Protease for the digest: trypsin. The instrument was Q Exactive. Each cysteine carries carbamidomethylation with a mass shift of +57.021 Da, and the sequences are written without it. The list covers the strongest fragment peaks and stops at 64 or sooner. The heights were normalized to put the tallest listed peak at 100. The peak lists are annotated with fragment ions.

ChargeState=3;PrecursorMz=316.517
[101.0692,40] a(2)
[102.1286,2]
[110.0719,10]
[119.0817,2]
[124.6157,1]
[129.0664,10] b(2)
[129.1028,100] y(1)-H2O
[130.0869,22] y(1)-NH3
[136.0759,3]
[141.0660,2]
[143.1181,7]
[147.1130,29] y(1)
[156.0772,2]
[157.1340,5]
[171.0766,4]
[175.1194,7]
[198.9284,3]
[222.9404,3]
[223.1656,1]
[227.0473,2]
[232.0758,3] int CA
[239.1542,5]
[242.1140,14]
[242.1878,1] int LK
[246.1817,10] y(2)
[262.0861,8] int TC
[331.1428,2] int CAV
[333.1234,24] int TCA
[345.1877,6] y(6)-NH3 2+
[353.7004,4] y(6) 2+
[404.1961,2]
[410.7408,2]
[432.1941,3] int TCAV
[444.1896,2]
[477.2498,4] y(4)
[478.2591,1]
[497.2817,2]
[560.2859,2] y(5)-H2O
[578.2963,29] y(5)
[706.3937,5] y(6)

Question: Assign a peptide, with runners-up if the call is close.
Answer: GALKTCAVK
Match confidence: confident

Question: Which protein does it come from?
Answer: Chaperonin GroEL (groEL, A0AA87TFM2, Treponema medium), residues 268 to 276; the same sequence is also encoded elsewhere (other genes: 1).

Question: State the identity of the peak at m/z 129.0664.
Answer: The peak at m/z 129.0664 is assigned to b(2), which represents the first 2 residues (GA), charge 1+.